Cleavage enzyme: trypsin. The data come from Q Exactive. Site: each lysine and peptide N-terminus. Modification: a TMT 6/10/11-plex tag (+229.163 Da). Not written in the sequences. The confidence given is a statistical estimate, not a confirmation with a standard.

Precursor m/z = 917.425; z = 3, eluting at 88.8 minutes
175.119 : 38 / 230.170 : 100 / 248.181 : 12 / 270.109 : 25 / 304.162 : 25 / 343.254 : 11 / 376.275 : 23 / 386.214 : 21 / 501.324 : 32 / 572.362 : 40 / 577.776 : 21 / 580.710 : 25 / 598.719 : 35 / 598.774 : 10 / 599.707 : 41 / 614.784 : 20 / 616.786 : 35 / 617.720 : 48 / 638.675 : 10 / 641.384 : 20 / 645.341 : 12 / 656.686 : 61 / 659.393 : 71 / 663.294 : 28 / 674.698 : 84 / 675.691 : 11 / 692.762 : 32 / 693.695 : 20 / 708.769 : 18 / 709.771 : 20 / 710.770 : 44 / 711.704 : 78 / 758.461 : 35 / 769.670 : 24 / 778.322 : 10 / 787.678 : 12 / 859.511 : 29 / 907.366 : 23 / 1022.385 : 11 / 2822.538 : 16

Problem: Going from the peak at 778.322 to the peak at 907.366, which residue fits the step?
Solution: Difference 129.044, in line with glutamate (E) (residue mass 129.043).

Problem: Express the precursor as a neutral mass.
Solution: Evaluating 3 × (m/z − 1.00728) gives 2749.253 Da.

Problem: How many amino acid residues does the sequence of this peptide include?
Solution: 23 residues in total.

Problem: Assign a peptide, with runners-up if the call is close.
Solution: {"ISAASVTPGDTNQQEDEDETEER": "99%"}

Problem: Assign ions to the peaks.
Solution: 175.119 y1, 230.170 cleaved tag, 270.109 internal PGD, 304.162 y2, 343.254 b1, 501.324 b3, 572.362 b4, 641.384 b5-H2O, 659.393 b5, 663.294 y5, 758.461 b6, 778.322 y6, 859.511 b7, 907.366 y7, 1022.385 y8

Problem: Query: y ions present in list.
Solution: y1, y2, y5, y6, y7 and y8.

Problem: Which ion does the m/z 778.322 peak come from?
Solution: m/z 778.322, ion y6, the last 6 residues (DETEER), charge 1+.

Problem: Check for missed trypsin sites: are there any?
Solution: Missed sites: 0.